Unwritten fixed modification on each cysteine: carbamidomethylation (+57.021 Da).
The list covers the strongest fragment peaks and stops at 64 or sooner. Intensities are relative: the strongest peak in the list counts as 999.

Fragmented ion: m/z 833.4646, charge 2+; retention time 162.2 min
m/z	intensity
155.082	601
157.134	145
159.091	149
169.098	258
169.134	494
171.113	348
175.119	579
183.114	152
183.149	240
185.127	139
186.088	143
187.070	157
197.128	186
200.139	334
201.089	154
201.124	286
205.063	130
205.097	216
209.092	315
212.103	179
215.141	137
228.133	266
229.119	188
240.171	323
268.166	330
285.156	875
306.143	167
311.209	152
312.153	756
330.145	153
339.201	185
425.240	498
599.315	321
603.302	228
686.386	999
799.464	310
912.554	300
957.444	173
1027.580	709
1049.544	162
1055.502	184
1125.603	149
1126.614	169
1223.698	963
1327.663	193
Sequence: [Gln->pyro-Glu]-QFALPVDIIPAETIR (0.99)
Modified residues: cyclisation to pyroglutamate on the N-terminus | Precursor error: +0.5 ppm | From protein: Pantothenate synthetase (panC, Q1LJM9) | Position in protein: 160-174 | Order taken from the database: Q1-A3, P5-V6, P10-I14
Ions assigned:
ion	m/z
y1+	175.119
internal-PVD	312.153
b3+	330.145
internal-LPVD	425.240
y6+	686.386
y7+	799.464
y8+	912.554
y9+	1027.580
y11+	1223.698

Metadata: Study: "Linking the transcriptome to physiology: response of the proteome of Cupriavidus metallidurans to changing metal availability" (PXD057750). Organism of origin: Cupriavidus metallidurans CH34. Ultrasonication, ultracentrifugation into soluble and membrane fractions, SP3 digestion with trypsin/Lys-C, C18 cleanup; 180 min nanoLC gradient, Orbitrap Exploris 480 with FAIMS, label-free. The sample: medium: Tris-buffered mineral salt medium with sodium gluconate. Proteins were proteolysed with trypsin. Fragmentation was carried out by HCD, with Orbitrap Exploris 480 as the instrument.